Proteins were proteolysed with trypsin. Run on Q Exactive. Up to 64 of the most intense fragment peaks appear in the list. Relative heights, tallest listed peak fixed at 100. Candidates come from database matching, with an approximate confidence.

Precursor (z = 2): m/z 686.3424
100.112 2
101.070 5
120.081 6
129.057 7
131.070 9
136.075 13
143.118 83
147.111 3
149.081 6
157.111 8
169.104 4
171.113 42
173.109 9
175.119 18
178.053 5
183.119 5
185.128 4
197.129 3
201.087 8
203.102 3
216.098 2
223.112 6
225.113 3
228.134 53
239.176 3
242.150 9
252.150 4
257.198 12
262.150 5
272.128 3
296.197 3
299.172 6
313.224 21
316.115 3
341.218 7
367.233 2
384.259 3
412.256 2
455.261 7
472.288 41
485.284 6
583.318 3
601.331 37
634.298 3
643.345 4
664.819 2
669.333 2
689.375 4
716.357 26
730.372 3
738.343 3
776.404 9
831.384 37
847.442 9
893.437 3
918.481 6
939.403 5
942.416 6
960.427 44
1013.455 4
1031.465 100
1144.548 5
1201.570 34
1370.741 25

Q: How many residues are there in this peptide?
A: It contains 13 residues.

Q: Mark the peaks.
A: a2 = 143.118, b2 = 171.113, y1 = 175.119, int IA = 185.128, int AE = 201.087, b3 = 228.134, int GIA = 242.150, y2 = 262.150, a4 = 313.224, int AED = 316.115, b4 = 341.218, a5 = 384.259, b5 = 412.256, y4-NH3 = 455.261, y4 = 472.288, y5-H2O = 583.318, y5 = 601.331, y6 = 716.357, y7 = 831.384, y8-H2O = 942.416, y8 = 960.427, y9-H2O = 1013.455, y9 = 1031.465, y10 = 1144.548, y11 = 1201.570

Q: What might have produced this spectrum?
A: AVGIAEDDEPLSR 99%